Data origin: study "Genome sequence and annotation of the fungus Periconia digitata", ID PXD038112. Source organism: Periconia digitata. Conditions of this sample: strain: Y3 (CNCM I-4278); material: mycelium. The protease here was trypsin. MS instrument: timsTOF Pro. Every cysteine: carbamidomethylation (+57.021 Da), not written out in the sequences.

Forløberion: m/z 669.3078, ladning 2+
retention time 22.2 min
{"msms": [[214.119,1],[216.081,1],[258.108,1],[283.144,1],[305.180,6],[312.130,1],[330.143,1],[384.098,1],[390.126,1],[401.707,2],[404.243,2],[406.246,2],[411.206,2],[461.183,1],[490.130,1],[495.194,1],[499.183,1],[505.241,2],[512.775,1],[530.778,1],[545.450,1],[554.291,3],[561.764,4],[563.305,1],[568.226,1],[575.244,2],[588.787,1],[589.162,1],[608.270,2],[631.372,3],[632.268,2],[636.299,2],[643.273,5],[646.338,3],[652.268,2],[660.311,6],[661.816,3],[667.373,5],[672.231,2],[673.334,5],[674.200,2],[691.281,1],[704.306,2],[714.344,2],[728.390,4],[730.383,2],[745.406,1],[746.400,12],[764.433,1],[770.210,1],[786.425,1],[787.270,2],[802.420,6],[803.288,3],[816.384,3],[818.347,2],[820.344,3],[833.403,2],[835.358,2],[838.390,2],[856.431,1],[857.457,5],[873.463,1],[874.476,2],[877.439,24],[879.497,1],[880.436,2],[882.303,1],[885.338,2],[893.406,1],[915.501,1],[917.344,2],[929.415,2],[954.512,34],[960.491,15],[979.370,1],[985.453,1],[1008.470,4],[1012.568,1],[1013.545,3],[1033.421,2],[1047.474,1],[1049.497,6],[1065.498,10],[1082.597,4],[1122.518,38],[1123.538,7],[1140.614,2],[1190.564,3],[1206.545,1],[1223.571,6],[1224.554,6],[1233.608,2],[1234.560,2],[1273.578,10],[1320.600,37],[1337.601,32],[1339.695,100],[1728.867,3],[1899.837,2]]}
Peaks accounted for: y3 at 305.180, y4 at 404.243, y6 at 631.372, y7 at 746.400, y8 at 877.439, y9 at 1008.470, y10 at 1065.498, y11 at 1122.518, y11^2 at 561.764, y12 at 1223.571, b4 at 330.143, b5 at 461.183, y7-H2O at 728.390, y12-NH3 at 1206.545, b4-H2O at 312.130, b9-NH3 at 917.344, precursor-H2O^2 at 660.311, precursor at 1337.601
Candidate: NTGGMMDNIVASK
Conf.: secure, 99%
Next best: n/a
Elemental formula: C53H92N16O20S2; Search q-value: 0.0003; Observed mass: 1336.601 Da; Specificity: one end was not made by the enzyme; Order taken from the database: N8-I9, A11-K13